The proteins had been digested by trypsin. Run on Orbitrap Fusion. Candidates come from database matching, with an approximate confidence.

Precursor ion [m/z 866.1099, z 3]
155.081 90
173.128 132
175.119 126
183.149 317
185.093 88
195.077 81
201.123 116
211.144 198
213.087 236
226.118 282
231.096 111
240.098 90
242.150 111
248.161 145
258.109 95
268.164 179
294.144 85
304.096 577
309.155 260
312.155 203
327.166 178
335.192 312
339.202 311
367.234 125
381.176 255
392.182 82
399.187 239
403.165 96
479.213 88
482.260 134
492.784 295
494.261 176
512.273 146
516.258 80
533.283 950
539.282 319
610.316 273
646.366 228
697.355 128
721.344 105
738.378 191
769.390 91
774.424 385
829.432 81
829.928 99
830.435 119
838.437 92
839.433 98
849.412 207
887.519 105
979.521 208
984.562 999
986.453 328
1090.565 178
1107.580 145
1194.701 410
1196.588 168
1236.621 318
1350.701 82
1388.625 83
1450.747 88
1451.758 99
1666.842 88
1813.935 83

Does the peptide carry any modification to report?
None.

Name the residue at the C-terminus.
It is lysine (K).

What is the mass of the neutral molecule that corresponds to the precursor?
Neutral mass = 3 × (m/z − 1.00728) = 2595.308 Da.

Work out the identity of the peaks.
y2 at 248.16 | y3 at 335.19 | y4 at 482.26 | y5 at 539.28 | y6 at 610.32 | y7 at 738.38 | y9 at 979.52 | y10 at 1107.58 | y11 at 1236.62 | y13 at 1450.75 | y15^2 at 838.44 | y19^2 at 1090.57 | b2 at 231.10 | y7-NH3 at 721.34 | y8-NH3 at 849.41 | y15-H2O^2 at 829.43 | y15-NH3^2 at 829.93 | b2-H2O at 213.09 | b3-H2O at 312.16 | b4-H2O at 399.19 | b5-H2O at 512.27 | internal PQT-H2O at 309.16 | internal PQT at 327.17 | internal LPQ at 339.20 | internal IYD at 392.18 | internal SIYD at 479.21 | internal PQTIEQ at 697.36 | y15-NH3^2 iso1 at 830.44 | y13 iso1 at 1451.76

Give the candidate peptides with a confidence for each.
  ETVSIYDLPQTIEQLQQAGFSTK, probability 99%

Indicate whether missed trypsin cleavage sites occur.
Missed sites: 0.

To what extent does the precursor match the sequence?
The calculated m/z is 866.1095, so the error is +0.4 ppm.

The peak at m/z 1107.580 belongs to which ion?
Peak m/z 1107.580 -> y10: the last 10 residues (QLQQAGFSTK), charge 1+.